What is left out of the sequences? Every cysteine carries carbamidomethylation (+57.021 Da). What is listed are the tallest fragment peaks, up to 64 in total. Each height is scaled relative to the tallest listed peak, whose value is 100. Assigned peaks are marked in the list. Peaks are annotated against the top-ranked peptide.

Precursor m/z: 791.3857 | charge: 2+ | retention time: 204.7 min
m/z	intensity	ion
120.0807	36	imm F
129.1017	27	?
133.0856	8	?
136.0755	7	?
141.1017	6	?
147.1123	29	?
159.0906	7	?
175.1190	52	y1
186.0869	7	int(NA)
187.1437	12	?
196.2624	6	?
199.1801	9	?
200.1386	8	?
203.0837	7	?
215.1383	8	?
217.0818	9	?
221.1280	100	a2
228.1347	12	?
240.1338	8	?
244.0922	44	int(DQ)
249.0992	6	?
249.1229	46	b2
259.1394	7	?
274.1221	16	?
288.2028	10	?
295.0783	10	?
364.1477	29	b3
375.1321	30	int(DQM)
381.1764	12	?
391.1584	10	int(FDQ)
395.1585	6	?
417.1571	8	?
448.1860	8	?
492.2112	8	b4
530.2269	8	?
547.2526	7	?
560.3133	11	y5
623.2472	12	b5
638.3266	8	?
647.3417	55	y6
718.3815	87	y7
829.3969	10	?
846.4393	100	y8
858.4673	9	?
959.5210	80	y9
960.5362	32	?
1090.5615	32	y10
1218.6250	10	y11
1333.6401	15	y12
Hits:
  TFDQMLQASTNAVR, 99%
Precursor mass error: -3.1 ppm
Share of listed intensity explained: 70%
Bonds covered: 9 of 13
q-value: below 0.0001
Protein: Doublecortin domain-containing protein (TRIADDRAFT_54943, B3RTF1)
Residues: 114-127
Stretches of unproven order: T1-F2, T10-V13

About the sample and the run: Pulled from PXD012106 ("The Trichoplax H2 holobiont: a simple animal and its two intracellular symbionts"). Source organism: Trichoplax sp. H2. The sample: material: whole animals. Digestion: trypsin. Spectra from Q Exactive, fragmentation method HCD.